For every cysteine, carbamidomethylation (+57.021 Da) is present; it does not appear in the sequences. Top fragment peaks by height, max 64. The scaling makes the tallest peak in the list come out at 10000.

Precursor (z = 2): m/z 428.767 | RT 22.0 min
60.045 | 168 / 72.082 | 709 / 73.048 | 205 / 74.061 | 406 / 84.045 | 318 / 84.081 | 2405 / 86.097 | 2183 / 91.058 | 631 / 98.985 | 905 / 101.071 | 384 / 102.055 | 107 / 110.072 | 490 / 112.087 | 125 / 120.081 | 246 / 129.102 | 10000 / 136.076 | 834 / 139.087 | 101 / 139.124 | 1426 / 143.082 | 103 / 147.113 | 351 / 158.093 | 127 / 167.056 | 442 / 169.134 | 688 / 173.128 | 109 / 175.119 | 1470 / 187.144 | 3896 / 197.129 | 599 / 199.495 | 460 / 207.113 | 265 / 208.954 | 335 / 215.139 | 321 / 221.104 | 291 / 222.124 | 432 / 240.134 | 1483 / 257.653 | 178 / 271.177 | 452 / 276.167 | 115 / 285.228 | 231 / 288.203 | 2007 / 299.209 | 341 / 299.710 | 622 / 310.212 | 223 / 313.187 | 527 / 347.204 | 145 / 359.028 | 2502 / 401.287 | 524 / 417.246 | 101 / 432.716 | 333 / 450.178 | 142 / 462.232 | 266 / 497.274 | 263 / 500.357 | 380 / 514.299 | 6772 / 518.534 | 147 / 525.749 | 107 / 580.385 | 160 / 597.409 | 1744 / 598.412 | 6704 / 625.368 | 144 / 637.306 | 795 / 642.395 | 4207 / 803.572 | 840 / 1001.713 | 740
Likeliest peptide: TIKPELR
Estimated confidence: 99%
Monoisotopic mass: 855.5178 Da; Share of listed intensity explained: 41%; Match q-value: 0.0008
Assignments: 74.06 (a1), 84.05 (immonium E-H2O), 84.08 (immonium K-NH3), 86.10 (immonium L/I), 102.06 (immonium E), 112.09 (immonium R-NH3), 158.09 (y1-NH3), 175.12 (y1), 187.14 (a2), 197.13 (b2-H2O), 215.14 (b2), 257.65 (y4++), 271.18 (y2-NH3), 276.17 (b5-H2O++), 288.20 (y2), 313.19 (y5-NH3++), 417.25 (y3), 497.27 (y4-NH3), 514.30 (y4), 625.37 (y5-NH3), 642.40 (y5)

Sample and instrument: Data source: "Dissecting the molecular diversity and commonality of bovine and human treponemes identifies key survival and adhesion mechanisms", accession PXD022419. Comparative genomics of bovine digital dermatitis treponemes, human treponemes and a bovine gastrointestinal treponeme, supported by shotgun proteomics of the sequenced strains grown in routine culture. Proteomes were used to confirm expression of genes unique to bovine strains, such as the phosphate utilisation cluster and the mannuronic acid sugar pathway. The sample: organism: Treponema phagedenis; material: cell pellet. Enzyme: trypsin. Recorded on Q Exactive.